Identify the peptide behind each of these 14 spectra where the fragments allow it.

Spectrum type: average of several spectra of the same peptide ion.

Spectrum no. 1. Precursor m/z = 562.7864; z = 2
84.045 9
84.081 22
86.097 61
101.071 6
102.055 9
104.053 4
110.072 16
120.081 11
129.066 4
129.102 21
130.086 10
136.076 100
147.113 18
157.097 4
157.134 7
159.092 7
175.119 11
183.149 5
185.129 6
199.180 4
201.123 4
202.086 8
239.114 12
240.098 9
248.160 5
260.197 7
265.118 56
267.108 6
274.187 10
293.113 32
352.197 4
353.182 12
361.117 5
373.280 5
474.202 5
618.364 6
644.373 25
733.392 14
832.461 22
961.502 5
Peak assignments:
84.045 imm E-H2O
84.081 imm K-NH3
86.097 imm L/I
102.055 imm E
104.053 imm M
129.102 y1-H2O
130.086 y1-NH3
136.076 imm Y
147.113 y1
260.197 y2
265.118 a2
293.113 b2
361.117 internal-N(+0.98)NM
373.280 y3
474.202 internal-N(+0.98)NML
618.364 y5
733.392 y6
832.461 y7
961.502 y8
Likeliest peptide: YEVN(+0.98)NMLLK
Chance of being right: 95%
Not ruled out: YEVNN(+0.98)MLLK (confidence 5%)
Formula: C50H81N11O16S | Matched intensity: 70% | Backbone bonds with an ion: 7 of 8

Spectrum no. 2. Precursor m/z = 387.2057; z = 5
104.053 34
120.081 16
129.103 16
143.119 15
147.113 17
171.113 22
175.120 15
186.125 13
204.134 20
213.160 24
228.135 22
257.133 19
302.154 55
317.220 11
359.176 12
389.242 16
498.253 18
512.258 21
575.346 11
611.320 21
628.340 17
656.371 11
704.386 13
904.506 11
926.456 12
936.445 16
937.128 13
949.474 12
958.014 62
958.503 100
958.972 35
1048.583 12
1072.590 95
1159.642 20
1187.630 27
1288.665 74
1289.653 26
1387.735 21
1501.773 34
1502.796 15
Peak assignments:
104.053 imm M
129.103 y1-H2O
143.119 a2
147.113 y1
171.113 b2
213.160 internal-VL
228.135 internal-LN
389.242 y3
498.253 internal-PASIE
575.346 y5
704.386 y6
904.506 y8
958.503 y9-NH3
1072.590 y10
1187.630 y11
1288.665 y12
1289.653 y12 iso1
1387.735 y13
1501.773 y14
1502.796 y14 iso1
Likeliest peptide: GLM(+15.99)LNVTDPASIESVLEK
Chance of being right: 90%
Not ruled out: GLMLNVTDP(+15.99)ASIESVLEK (confidence 5%)
Formula: C83H142N20O30S | Matched intensity: 60% | Backbone bonds with an ion: 11 of 17

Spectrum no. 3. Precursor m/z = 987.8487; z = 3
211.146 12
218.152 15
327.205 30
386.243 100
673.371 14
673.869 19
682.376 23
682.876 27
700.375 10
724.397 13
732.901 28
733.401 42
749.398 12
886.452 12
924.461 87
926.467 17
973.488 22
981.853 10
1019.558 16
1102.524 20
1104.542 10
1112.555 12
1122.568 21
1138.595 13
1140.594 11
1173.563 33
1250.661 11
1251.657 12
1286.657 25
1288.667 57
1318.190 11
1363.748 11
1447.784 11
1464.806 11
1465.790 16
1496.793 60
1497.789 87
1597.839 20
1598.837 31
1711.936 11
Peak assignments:
211.146 internal-PI
218.152 y2
327.205 b3
386.243 y4
673.869 b12-H2O++
682.376 y7-H2O
682.876 b12++
700.375 y7
724.397 b13-H2O++
733.401 b13++
886.452 y8
973.488 y9
981.853 parent-H2O+++
1102.524 y10
1173.563 y11
1251.657 b11
1286.657 y12
1288.667 b23++
1318.190 y24++
1447.784 b13-H2O
1465.790 b13
1496.793 y14
1497.789 y14 iso1
1597.839 y15
1598.837 y15 iso1
Likeliest peptide: VVQPDRN(+0.98)DPTKITPILAESWQADPAAK
Chance of being right: 90%
Formula: C131H209N35O43 | Matched intensity: 72% | Backbone bonds with an ion: 12 of 26

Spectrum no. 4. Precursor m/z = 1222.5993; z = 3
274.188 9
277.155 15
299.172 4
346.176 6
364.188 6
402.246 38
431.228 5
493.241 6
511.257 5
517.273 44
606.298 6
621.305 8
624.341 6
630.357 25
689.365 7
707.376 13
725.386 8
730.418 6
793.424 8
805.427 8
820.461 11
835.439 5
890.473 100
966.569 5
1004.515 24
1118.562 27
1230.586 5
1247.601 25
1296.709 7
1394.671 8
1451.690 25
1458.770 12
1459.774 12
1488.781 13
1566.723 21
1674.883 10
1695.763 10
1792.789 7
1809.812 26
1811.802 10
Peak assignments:
274.188 y2
277.155 b2
346.176 b3-H2O
364.188 b3
402.246 y3
493.241 b4-H2O
511.257 b4
517.273 y4
606.298 internal-PTMYI
624.341 b5
630.357 y5
707.376 b6-H2O
725.386 b6
793.424 y6
820.461 b7-H2O
890.473 y7
966.569 b8
1004.515 y8
1118.562 y9
1230.586 y10-NH3
1247.601 y10
1394.671 y11
1451.690 y12
1458.770 b12
1459.774 b12 iso1
1566.723 y13
1695.763 y14
1792.789 y15-NH3
1809.812 y15
Likeliest peptide: YLSFLTLKPTMYIAN(+0.98)VNEDGFENNPYLDQVR
Chance of being right: 90%
Not ruled out: YLSFLTLKPTMYIANVN(+0.98)EDGFENNPYLDQVR (confidence 5%)
Formula: C167H249N39O52S | Matched intensity: 86% | Backbone bonds with an ion: 21 of 30

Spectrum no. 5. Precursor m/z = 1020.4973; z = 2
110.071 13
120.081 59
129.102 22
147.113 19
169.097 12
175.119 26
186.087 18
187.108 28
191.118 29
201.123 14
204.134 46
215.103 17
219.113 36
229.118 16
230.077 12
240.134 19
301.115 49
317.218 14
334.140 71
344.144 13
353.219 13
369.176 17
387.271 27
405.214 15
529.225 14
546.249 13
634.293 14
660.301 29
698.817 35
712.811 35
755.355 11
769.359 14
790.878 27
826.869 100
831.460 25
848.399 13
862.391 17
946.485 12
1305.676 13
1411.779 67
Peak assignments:
120.081 imm F
129.102 y1-H2O
147.113 y1
187.108 y2-NH3
191.118 a2
204.134 y2
219.113 b2
317.218 y3
334.140 b3
1305.676 y13
Likeliest peptide: FADVAC(+57.02)AGPLLAAELDALGK plus a potassium ion in place of a proton (+37.956 Da), site not determined
Chance of being right: 90%

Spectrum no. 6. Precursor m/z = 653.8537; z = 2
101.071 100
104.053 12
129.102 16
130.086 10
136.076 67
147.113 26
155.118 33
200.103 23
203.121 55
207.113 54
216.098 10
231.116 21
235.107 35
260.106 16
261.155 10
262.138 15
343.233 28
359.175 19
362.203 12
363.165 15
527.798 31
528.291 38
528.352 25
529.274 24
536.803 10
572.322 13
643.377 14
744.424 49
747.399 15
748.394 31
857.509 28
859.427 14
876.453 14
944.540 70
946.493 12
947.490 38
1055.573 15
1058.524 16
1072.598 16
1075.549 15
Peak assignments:
101.071 imm Q
136.076 imm Y
200.103 internal-AQ
207.113 a2
216.098 internal-QS
235.107 b2
363.165 b3
527.798 y10-H2O++
528.291 y10-NH3++
528.352 y5
536.803 y10++
572.322 y11++
643.377 y6
744.424 y7
857.509 y8
944.540 y9
1055.573 y10-NH3
1072.598 y10
Likeliest peptide: YAQSLTDKPVKG
Chance of being right: 99%
Formula: C58H95N15O19 | Matched intensity: 58% | Backbone bonds with an ion: 7 of 11

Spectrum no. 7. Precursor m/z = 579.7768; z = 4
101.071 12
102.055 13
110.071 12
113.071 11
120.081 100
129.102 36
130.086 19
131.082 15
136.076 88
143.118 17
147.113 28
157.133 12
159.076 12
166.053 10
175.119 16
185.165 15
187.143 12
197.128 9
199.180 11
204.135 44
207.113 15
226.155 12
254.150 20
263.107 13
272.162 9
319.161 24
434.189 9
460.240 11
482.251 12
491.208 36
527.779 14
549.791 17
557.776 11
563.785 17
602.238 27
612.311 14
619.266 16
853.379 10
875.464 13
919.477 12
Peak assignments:
101.071 imm Q
102.055 imm E
120.081 imm F
129.102 y1-H2O
130.086 y1-NH3
131.082 a2
136.076 imm Y
147.113 y1
159.076 b2
204.135 y2
254.150 b3-H2O
272.162 b3
319.161 y3
434.189 y4
491.208 y5
602.238 y6-NH3
619.266 y6
853.379 y8
Likeliest peptide: GTLLVGMEGTYPPFSFQGDDGK
Chance of being right: 90%
Formula: C104H154N24O34S | Matched intensity: 65% | Backbone bonds with an ion: 9 of 21

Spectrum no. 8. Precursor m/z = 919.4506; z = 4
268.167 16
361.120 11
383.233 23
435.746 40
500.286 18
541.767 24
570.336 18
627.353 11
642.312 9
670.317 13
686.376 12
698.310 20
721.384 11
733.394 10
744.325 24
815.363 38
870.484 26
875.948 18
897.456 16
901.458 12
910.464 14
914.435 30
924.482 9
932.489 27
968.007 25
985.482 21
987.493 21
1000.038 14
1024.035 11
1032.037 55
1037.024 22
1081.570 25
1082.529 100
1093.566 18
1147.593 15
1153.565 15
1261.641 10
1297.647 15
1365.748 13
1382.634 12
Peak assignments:
268.167 internal-PAV
361.120 internal-MND
541.767 y10++
670.317 a5
698.310 b5
721.384 b18+++
744.325 y6
815.363 y7
875.948 b14++
897.456 b23+++
914.435 y8
932.489 b15++
968.007 b16++
985.482 y9
1032.037 b17++
1081.570 b18++
1082.529 y10
1153.565 y11
1261.641 b21++
1382.634 y13
Likeliest peptide: WNM(+15.99)LHPLETPRVPYIAQVMNDAPAVASTDYMK
Chance of being right: 80%
Not ruled out: W(+15.99)NMLHPLETPRVPYIAQVMNDAPAVASTDYMK (confidence 5%)

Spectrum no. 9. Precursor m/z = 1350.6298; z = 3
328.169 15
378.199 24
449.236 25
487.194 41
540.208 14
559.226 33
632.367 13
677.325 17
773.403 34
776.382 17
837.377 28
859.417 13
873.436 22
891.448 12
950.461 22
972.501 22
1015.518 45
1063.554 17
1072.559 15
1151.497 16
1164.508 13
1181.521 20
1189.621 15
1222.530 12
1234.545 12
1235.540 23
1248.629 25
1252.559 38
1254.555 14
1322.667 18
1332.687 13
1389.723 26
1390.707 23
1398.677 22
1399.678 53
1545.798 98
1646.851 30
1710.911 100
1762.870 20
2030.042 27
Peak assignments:
378.199 y4
449.236 y5
540.208 b4
773.403 y15++
837.377 y8
950.461 y9
1063.554 y10
1164.508 b10-NH3
1181.521 b10
1234.545 b11-H2O
1235.540 b11-NH3
1248.629 y12
1252.559 b11
1399.678 y26++
1545.798 y15
1646.851 y16
Likeliest peptide: YDNFIGGEWVAPADGEYYQN(+0.98)LTPVTGQLLC(+57.02)EVASSGK
Chance of being right: 80%
Not ruled out: YDNFIGGEWVAPADGEYYQ(+0.98)NLTPVTGQLLC(+57.02)EVASSGK (confidence 5%)

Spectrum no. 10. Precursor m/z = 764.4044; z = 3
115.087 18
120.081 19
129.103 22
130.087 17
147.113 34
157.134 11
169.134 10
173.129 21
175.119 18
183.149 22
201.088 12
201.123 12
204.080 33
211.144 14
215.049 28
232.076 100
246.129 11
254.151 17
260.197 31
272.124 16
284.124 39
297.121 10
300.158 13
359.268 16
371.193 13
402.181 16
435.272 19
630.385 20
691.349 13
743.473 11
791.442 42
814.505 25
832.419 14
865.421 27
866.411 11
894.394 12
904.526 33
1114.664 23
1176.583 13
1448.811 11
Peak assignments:
129.103 y1-H2O
130.087 y1-NH3
147.113 y1
260.197 y2
359.268 y3
630.385 y6
743.473 y7
814.505 y8
Likeliest peptide: AC(+79.96)IGIITNPVNTTVAIAAEVLK
Chance of being right: 90%
Formula: C98H171N25O33S2 | Matched intensity: 21% | Backbone bonds with an ion: 6 of 21

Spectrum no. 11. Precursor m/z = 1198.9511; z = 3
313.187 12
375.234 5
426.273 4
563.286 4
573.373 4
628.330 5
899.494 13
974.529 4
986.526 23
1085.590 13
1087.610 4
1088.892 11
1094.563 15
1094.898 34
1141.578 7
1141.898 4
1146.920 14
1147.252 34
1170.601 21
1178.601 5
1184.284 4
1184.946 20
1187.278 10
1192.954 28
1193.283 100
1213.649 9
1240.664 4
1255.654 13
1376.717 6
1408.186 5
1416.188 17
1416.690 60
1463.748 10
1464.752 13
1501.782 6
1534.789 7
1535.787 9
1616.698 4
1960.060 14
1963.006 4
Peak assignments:
628.330 y12++
1094.563 y29+++
1094.898 y29+++ iso1
1141.578 b10
1170.601 b20++
1192.954 parent-H2O+++
1193.283 parent-NH3+++
1255.654 y12
Likeliest peptide: VVDAQPMRFPVQYVNRPNLDFRGYAGTLASGR
Chance of being right: 60%

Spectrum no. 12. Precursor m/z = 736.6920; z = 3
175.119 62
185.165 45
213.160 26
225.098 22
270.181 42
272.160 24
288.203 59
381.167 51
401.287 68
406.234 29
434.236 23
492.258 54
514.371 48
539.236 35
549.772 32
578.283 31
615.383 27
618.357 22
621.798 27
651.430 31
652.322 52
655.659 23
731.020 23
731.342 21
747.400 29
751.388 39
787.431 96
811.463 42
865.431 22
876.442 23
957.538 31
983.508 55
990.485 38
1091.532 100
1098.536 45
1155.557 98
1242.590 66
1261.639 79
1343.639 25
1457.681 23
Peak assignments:
175.119 y1
185.165 internal-IV-CO
213.160 internal-IV
225.098 internal-HS
272.160 internal-SAI
288.203 y2
381.167 b3
401.287 y3
406.234 y6++
492.258 y8++
514.371 y4
539.236 b5
549.772 y9++
578.283 y10++
621.798 y11++
651.430 y5
652.322 b6
655.659 y18+++
731.020 parent-NH3+++
731.342 parent-NH3+++ iso1
751.388 b7
811.463 y6
865.431 b8
983.508 y8
1098.536 y9
1155.557 y10
1242.590 y11
1343.639 y12
1457.681 y13
Likeliest peptide: WGHSAIVNTSGN(+0.98)GDC(+57.02)HIILR
Chance of being right: 99%
Formula: C94H146N30O30S | Matched intensity: 70% | Backbone bonds with an ion: 16 of 19

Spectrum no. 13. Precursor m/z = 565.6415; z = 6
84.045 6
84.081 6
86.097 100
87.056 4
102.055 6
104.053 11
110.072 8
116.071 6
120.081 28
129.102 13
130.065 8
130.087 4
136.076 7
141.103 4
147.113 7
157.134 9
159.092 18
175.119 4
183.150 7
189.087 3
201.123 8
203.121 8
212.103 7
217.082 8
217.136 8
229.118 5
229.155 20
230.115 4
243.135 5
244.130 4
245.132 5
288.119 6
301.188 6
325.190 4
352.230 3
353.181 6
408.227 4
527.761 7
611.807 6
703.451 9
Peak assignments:
84.045 imm E-H2O
84.081 imm K-NH3
86.097 imm L/I
87.056 imm N
102.055 imm E
104.053 imm M
110.072 imm H
120.081 imm F
129.102 y1-H2O
130.087 y1-NH3
136.076 imm Y
147.113 y1
159.092 imm W
189.087 internal-SE-CO
212.103 internal-PN
217.082 internal-SE
288.119 internal-SEA
325.190 internal-PNL
352.230 y6++
527.761 b9++
611.807 b11++
703.451 y6
Likeliest peptide: YLHTLHTMGPAPEPNLTILWSEALPIAFKK
Chance of being right: 60%

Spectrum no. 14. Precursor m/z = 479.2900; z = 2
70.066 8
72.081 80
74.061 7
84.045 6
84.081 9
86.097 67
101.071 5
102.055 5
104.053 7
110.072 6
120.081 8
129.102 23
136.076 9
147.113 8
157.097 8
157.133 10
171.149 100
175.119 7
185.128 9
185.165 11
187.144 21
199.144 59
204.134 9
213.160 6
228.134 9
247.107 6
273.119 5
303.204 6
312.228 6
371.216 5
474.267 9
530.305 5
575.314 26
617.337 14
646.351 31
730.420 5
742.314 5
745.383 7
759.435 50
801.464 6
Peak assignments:
72.081 imm V
74.061 imm T
84.081 imm K-NH3
86.097 imm L/I
129.102 y1-H2O
147.113 y1
157.097 internal-VG
157.133 internal-LA-CO
171.149 a2
185.128 internal-LA
185.165 internal-VL-CO
199.144 b2
204.134 y2
213.160 internal-VL
273.119 internal-TGN
303.204 y3
312.228 b3
371.216 y8-H2O++
474.267 y5
575.314 y6
646.351 y7
759.435 y8
Likeliest peptide: VVLATGNVGK
Chance of being right: 99%
Formula: C42H76N12O13 | Matched intensity: 80% | Backbone bonds with an ion: 7 of 9

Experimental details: Sample organism: Escherichia coli. The fragmentation method was HCD.